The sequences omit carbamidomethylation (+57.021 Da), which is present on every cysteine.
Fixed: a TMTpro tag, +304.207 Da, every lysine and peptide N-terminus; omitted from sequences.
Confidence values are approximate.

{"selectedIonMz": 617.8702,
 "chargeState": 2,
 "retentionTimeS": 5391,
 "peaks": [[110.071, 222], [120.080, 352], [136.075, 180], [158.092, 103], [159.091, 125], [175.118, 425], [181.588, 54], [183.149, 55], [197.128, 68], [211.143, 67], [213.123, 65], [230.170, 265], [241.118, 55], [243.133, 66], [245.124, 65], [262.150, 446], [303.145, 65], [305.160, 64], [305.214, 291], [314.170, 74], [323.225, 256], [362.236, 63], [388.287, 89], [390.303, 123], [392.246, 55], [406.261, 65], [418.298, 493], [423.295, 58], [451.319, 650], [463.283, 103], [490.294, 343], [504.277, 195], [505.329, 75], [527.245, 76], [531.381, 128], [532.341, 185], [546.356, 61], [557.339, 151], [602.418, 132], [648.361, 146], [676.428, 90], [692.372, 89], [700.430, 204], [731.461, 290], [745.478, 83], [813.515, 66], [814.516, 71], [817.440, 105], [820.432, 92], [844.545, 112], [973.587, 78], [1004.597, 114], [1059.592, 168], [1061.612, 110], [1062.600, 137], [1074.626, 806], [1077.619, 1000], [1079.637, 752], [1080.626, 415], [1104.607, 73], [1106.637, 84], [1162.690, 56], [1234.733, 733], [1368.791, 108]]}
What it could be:
1) LIAELESR - 0.99
Modified residues: only the fixed ones; Chemical formula: C48[13C]7H96N12[15N]2O17; Calculated mass: 1233.7253 Da; Intensity explained: 31%; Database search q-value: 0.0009; Protein match: Surfeit locus protein 1 (Surf1, P09925); Position in protein: 97-104; Protein's organism: Mus musculus; Measured neutral mass: 1233.726 Da
Marked peaks: 158.092 y1-NH3 | 175.118 y1 | 245.124 y2-NH3 | 262.150 y2 | 305.214 intact tag | 314.170 int(IAE) | 390.303 a1 | 418.298 b1 | 504.277 y4 | 531.381 b2 | 602.418 b3 | 731.461 b4 | 817.440 y7 | 844.545 b5 | 973.587 b6 | 1234.733 p

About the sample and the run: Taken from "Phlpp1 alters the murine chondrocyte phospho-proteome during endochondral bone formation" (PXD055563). The sample was prepared from Mus musculus. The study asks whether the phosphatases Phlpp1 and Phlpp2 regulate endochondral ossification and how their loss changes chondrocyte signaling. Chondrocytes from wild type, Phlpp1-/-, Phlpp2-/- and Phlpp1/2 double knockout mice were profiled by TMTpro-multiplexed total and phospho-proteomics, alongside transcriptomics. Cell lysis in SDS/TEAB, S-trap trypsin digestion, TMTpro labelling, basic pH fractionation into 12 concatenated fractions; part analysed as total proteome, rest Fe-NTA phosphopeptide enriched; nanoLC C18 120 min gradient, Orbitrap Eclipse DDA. The proteins underwent trypsin digestion.